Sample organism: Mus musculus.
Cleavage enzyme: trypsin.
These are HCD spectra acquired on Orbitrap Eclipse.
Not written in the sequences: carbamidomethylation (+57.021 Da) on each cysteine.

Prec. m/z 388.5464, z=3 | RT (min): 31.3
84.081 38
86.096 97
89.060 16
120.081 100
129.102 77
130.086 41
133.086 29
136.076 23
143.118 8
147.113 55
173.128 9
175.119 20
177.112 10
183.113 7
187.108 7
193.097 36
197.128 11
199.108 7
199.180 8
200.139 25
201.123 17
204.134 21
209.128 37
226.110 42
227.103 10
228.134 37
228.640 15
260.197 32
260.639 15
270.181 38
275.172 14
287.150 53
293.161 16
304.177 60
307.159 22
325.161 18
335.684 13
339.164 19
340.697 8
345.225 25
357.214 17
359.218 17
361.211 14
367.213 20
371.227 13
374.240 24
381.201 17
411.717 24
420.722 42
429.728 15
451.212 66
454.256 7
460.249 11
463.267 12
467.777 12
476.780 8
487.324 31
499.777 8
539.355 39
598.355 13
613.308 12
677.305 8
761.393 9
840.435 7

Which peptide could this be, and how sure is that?
FRM(ox)PEINIK [confident]

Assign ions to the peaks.
- 120.08: immonium F
- 86.10: immonium L/I
- 129.10: y1-H2O
- 451.21: b3
- 304.18: b2
- 147.11: y1
- 287.15: b2-NH3
- 226.11: b3++
- 130.09: y1-NH3
- 84.08: immonium K-NH3
- 228.13: internal IN
- 260.20: y2
- 487.32: y4
- 200.14: internal IN-CO
- 374.24: y3
- 367.21: p-CH4SO+++
- 357.21: y6++
- 598.36: y5-H2O
- 613.31: b5-CH4SO
- 227.10: internal PE
- 677.31: b5
- 499.78: y8-H2O++
- 840.44: b7-CH4SO
- 199.11: internal PE-CO

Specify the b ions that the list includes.
b2, b3 and b5.

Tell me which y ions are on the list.
y1, y2, y3, y4 and y6.